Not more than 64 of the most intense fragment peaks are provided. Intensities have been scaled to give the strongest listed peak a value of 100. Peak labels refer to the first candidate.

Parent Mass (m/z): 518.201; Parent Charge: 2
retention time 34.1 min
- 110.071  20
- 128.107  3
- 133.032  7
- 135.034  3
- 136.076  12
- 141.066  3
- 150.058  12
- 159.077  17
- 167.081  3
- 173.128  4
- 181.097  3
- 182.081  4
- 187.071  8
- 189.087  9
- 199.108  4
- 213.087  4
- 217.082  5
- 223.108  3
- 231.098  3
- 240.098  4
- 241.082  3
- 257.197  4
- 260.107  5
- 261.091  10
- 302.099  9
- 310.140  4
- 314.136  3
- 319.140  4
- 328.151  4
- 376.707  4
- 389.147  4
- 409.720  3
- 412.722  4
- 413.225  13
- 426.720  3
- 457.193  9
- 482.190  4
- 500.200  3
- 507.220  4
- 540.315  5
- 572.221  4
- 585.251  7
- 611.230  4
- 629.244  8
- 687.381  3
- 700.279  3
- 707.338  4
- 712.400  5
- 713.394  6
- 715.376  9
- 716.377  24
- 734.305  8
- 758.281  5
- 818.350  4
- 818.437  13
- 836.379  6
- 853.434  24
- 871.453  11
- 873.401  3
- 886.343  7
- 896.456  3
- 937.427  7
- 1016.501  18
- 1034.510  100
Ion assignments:
y(1) +M: 150.058
y(6): 734.305
b(2) +DA: 187.071
b(3) +D: 302.099
b(5) +PT: 500.200
b(6) +E: 629.244
b(7) +E: 758.281
b(8) +Q: 886.343
y(2)-H2O: 260.107
y(2)-NH3: 261.091
y(3)-H2O: 389.147
b(5)-H2O: 482.190
b(6)-H2O: 611.230
a(2): 159.077
Possible peptides:
1) DADPTEEQM (prob. 99%)
Calculated mass: 1034.3863 Da
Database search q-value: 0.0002
Species: Homo sapiens
Measured neutral mass: 1034.387 Da
Looks chimeric with: VTETVHTSY (2+, m/z 518.75): y(1) 182.081, y(4) 507.220, y(6) 707.338, y(7) 836.379, y(8) 937.427

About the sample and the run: Sample organism: Homo sapiens. The sample: material: primary tumor tissue (rectum); clinical group: rectum adenocarcinoma; extract: HLA class I peptides (W6/32 immunoprecipitation). Undigested sample; no protease applied. Mass spectrometer used: Orbitrap Ascend.